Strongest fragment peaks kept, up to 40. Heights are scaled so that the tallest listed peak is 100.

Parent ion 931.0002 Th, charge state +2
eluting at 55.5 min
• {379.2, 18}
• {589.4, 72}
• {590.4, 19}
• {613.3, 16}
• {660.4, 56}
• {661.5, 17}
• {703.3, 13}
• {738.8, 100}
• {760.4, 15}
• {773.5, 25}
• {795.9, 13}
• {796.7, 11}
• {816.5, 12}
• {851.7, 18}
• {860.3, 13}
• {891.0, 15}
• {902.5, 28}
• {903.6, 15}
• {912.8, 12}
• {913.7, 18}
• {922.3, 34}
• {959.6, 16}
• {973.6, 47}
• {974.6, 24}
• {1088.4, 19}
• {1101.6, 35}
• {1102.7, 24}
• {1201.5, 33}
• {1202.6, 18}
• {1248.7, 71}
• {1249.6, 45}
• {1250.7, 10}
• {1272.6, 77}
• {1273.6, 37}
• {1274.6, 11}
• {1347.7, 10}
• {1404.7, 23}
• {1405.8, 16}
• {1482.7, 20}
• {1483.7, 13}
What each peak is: 379.2 = y3 +TMK | 589.4 = y5 +PI | 660.4 = y6 +A | 773.5 = y7 +I | 902.5 = y8 +E | 973.6 = y9 +A | 1101.6 = y10 +K | 1248.7 = y11 +F | 1347.7 = y12 +V | 1404.7 = y13 +G | 703.3 = y13 2+ | 738.8 = y14 2+ +A | 795.9 = y15 2+ +D | 613.3 = b7 | 760.4 = b8 +F | 959.6 = b10 +KA | 1088.4 = b11 +E | 1201.5 = b12 +I | 1272.6 = b13 +A | 1482.7 = b15 +PI | 860.3 = y16 2+ or a9 | 922.3 = parent-H2O 2+ | 590.4 = y5 M+1 | 661.5 = y6 M+1 | 903.6 = y8 M+1 | 974.6 = y9 M+1 | 1102.7 = y10 M+1 | 1202.6 = b12 M+1 | 1249.6 = y11 M+1 | 1273.6 = b13 M+1 | 1405.8 = y13 M+1 | 1483.7 = b15 M+1
Top hit: AAQDAGVFKAEIAPITMK (confidence 0.99)
Mods: none
Theoretical neutral mass: 1859.9815 Da
Matched intensity: 90%
Bonds covered: 12 of 17
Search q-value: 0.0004
Precursor neutral mass: 1859.986 Da
Order taken from the database: A1-Q3, P14-I15, T16-K18

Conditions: Origin (species): Magallana gigas. The peptides come from proteins digested with trypsin. The method of fragmentation was CID. Fragments were measured at unit resolution, so match them within 0.5 m/z.